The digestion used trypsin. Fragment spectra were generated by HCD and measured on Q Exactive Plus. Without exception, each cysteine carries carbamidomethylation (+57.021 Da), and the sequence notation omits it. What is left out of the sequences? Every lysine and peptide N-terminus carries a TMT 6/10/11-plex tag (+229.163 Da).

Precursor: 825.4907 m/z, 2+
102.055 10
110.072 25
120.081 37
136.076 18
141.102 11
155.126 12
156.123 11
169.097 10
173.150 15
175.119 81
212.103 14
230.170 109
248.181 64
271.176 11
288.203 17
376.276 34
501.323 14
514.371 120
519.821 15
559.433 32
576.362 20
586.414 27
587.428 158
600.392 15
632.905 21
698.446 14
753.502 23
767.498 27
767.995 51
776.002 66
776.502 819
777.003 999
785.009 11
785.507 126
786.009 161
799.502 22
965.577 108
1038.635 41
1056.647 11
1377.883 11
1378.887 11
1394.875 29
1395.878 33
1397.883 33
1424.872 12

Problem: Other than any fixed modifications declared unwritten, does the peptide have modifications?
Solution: Yes. Reportable: phosphorylation on S3.

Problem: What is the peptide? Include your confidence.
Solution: KPS(ph)LGDLILR, 99%

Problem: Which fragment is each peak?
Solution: y1 = 175.119, tag ion = 230.170, y2-17 = 271.176, y2 = 288.203, y4 = 514.371, b6-98(2+) = 519.821, a1 = 559.433, b7-98(2+) = 576.362, b1 = 587.428, b8-98(2+) = 632.905, b3-98 = 753.502, p-98(2+) = 776.502, p-98(2+)+i = 777.003, y7 = 799.502, y9-98 = 965.577, b6-98 = 1038.635, b9-98 = 1377.883, b9-98+i = 1378.887

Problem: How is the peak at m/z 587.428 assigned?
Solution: The peak at m/z 587.428 is the ion b1, which here means the first residue (K), charge 1+.

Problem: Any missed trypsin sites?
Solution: No, none.

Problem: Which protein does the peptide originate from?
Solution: FHF complex subunit HOOK-interacting protein 1B (fhip1b, B0V207), residues 1026 to 1035.